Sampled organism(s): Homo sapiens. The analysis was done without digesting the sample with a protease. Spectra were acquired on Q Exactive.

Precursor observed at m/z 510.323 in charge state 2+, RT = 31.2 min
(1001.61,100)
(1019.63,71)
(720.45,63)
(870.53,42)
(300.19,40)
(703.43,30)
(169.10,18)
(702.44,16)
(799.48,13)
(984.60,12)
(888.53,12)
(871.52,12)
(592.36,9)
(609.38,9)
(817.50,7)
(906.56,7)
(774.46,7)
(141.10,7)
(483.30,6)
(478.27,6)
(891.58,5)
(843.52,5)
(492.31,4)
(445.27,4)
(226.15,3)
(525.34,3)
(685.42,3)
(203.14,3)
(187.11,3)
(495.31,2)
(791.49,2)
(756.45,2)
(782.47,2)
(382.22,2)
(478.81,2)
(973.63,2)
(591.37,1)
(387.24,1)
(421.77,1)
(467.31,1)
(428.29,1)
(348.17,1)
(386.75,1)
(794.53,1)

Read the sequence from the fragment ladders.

The neutral mass calculated from the precursor m/z 510.323 and charge 2+ is 1018.631 Da.

y ions: C-terminus first, starting mass water plus a proton (19.018):
y2 203.14: +184.12 = perhaps A + L/I (order unknown)
y3 300.19: +97.05 = P
y4 428.29: +128.10 = K
y5 525.34: +97.05 = P
y7 794.53: +269.19 = perhaps L/I + R (order unknown)
y8 891.58: +97.05 = P
Going from the last y ion to the whole peptide (MH+): 128.06 = Q

b fragments, read from the N-terminus, starting with one proton (1.007):
b(n) 382.22: +381.21 = unidentified residues
b(n) 495.31: +113.09 = L/I
b(n) 592.36: +97.05 = P
b(n) 720.45: +128.09 = K
b(n) 817.50: +97.05 = P
From the final b ion to the full peptide (MH+, water subtracted): 184.13 = perhaps A + L/I (order unknown)

From b 382.22, y 794.53 and the neutral mass: 156.10 = R

Combined: QPRLPKP[184.12]. These steps give only the mass of each gap. L stands for leucine or isoleucine, which have the same mass.

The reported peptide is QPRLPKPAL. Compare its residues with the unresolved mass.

Gap 184.12 -> AL (184.121)
Calculated mass 1018.629 Da; observed 1018.631 Da.

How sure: near certain, 99%
Matched peaks:
- precursor, 1019.63
- b6, 720.45
- b8-H2O, 870.53
- y3, 300.19
- b6-NH3, 703.43
- int(PA), 169.10
- b6-H2O, 702.44
- b8-NH3, 871.52
- b5, 592.36
- b7, 817.50
- int(PA-CO), 141.10
- b4-NH3, 478.27
- y8, 891.58
- int(PK), 226.15
- y5, 525.34
- y2, 203.14
- b4, 495.31
- b3, 382.22
- a4, 467.31
- y4, 428.29
- y7, 794.53